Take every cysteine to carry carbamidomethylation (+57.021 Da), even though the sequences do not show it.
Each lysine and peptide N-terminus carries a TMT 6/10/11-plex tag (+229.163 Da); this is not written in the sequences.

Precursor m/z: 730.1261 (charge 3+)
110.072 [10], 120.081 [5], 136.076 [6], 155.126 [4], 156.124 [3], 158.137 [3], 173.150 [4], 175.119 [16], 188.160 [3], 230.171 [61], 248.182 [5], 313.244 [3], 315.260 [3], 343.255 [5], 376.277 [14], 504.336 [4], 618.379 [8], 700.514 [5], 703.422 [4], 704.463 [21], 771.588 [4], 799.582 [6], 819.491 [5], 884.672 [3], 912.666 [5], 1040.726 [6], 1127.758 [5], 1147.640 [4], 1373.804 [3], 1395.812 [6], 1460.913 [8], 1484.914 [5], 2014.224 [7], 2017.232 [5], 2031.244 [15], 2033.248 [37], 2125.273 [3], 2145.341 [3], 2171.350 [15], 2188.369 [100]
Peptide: LKVIQSLEDTAKR
Match probability: 0.99
Not ruled out: n/a
Mods: only the fixed ones
Chemical formula: C89[13C]12H177N22[15N]3O27
Calculated monoisotopic mass: 2187.3559 Da
Precursor error: +0.2 ppm
Cleavages seen: 9 of 12
Observed mass: 2187.356 Da
Residues the ladder does not order: L7-E8, T10-K12
Peaks accounted for:
175.12: y1
230.17: cleaved tag
315.26: a1
343.26: b1
700.51: b2
704.46: y4
771.59: a3
799.58: b3
819.49: y5
884.67: a4
912.67: b4
1040.73: b5
1127.76: b6
1484.91: b9
2188.37: precursor

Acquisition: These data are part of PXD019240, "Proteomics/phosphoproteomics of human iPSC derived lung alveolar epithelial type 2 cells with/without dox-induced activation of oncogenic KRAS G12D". Sample origin: Homo sapiens. The sample: strain: iPSC line with NKX2-1 GFP and SFTPC tdTomato reporters; material: iPSC-derived alveolar epithelial type 2 cells; genotype: doxycycline-inducible KRAS G12D in AAVS1; extract: whole proteome; tmt mix: doxycycline vs vehicle. Digestion of the proteins employed trypsin. Measured on Q Exactive HF-X. Multiply charged fragments may be listed at their singly charged m/z, since the data were charge-deconvoluted.